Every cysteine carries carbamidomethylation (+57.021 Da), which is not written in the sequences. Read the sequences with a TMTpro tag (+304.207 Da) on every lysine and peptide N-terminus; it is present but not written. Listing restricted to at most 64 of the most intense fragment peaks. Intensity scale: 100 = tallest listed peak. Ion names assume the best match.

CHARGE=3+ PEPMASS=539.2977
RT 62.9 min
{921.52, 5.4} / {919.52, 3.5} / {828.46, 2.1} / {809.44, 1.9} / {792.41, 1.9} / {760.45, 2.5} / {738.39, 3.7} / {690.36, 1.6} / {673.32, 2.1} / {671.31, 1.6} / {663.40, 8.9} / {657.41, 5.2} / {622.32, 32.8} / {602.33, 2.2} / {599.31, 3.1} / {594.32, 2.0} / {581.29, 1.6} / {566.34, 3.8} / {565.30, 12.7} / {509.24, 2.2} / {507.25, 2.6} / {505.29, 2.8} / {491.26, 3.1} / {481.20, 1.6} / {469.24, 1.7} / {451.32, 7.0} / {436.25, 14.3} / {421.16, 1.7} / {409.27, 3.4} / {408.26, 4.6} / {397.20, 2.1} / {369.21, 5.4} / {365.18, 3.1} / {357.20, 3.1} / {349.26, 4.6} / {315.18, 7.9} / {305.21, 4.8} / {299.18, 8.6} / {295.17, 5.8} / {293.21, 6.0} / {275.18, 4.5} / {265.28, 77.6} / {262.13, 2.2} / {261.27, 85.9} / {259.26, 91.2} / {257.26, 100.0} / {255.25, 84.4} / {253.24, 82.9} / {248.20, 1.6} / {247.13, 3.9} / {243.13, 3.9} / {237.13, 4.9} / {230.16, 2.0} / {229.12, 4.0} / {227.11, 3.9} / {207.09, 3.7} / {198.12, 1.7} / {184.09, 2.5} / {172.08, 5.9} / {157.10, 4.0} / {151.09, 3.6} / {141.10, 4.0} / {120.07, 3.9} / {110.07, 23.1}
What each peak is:
| m/z | ion |
|---|---|
| 451.32 | y1 |
| 566.34 | y2 |
| 663.40 | y3 |
| 760.45 | y4 |
| 436.25 | b1 |
| 565.30 | b2 |
| 622.32 | b3 |
| 408.26 | a1 |
| 594.32 | a3 |
| 110.07 | immonium H |
| 305.21 | whole tag |
Peptide: MEGPHPPDK
Estimated probability: 90%
Competing matches: nothing close
PTMs: only the fixed ones | Explained intensity: 15% | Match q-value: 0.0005 | Observed mass: 1614.871 Da | Residues whose order the peaks leave open: P4-H5

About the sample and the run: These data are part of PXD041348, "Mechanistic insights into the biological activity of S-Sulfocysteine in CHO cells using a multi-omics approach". Source organism: Cricetulus griseus. The sample: run type: fraction series; strain: CHO-K1 GS; material: cells; extract: tryptic peptides, high pH reversed-phase fraction; fraction: fraction 2. Digestion was done with trypsin. MS/MS acquired on timsTOF Pro.